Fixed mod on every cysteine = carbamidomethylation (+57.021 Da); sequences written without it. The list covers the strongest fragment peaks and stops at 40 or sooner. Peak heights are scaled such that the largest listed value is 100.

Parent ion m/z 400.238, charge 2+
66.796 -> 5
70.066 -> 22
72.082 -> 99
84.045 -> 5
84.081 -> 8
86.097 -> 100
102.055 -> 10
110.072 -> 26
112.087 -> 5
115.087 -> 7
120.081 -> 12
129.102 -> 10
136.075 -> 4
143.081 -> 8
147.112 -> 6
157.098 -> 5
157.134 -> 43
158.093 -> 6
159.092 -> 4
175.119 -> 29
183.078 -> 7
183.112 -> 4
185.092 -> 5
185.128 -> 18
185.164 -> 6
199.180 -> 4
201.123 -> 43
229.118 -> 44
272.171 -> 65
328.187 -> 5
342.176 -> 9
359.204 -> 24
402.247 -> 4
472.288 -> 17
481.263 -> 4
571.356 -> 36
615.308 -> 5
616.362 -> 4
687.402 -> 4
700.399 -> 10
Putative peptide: VEVLPSR, 65%; or VEVIPSR, 30%
The sequence fits with Ile and with Leu.
Ion assignments for the leading candidate: 175.119 [y1], 359.204 [y3], 472.288 [y4], 571.356 [y5], 700.399 [y6], 229.118 [b2], 328.187 [b3], 158.093 [y1-NH3], 342.176 [y3-NH3], 201.123 [a2], 157.098 [int PS-CO], 185.092 [int PS], 70.066 [imm P], 72.082 [imm V], 84.045 [imm E-H2O], 86.097 [imm L/I], 102.055 [imm E], 112.087 [imm R-NH3]

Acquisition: Species sampled: Myxococcus xanthus DK 1622. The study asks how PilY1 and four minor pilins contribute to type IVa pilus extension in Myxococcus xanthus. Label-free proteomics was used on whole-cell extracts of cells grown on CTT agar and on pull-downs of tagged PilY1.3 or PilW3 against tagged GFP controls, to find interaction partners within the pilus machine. Recorded for this sample: strain: DK1622 derivative. Enzyme: trypsin. Acquisition was done on Q Exactive.